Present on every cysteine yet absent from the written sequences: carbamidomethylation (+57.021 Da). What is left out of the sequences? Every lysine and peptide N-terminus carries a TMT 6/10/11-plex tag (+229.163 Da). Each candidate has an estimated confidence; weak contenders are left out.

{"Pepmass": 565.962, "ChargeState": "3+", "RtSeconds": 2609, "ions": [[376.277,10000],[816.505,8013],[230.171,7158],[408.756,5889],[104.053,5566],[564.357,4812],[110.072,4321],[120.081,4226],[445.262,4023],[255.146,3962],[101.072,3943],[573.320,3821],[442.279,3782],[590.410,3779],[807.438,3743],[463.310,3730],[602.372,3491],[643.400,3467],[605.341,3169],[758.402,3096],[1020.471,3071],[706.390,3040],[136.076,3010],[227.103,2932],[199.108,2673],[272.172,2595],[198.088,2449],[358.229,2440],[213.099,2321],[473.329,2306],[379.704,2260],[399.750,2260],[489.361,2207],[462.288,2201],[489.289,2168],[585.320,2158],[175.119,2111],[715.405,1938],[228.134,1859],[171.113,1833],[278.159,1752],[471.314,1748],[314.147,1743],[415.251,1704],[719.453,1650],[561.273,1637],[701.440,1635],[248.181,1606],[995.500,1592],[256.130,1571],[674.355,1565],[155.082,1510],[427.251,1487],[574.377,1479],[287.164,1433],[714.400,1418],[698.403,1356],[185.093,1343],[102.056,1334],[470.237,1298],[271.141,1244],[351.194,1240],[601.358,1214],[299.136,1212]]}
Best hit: GASQQGMTTYGLPR [firm, 99%]
Modifications: only the fixed ones; Formula: C69[13C]4H119N20[15N]O23S; Theoretical neutral mass: 1694.8613 Da; Backbone bonds with an ion: 11 of 13; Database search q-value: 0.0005; Protein's organism: Oreochromis niloticus; Observed mass: 1694.864 Da
Fragment matches: 175.119 (y1) | 272.172 (y2) | 442.279 (y4) | 605.341 (y5) | 706.390 (y6) | 807.438 (y7) | 995.500 (y9) | 358.229 (b2) | 445.262 (b3) | 573.320 (b4) | 758.402 (b6) | 255.146 (y2-NH3) | 427.251 (b3-H2O) | 314.147 (internal-QQG) | 101.072 (Q immonium) | 104.053 (M immonium) | 136.076 (Y immonium) | 230.171 (tag ion)

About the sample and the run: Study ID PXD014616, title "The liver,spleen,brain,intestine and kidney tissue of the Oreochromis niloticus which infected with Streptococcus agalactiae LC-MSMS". organism=Oreochromis niloticus niloticus. Experimental condition: fraction: 5. Proteolysis was carried out with trypsin. The peptide ions were fragmented by HCD; the mass spectrometer was Q Exactive.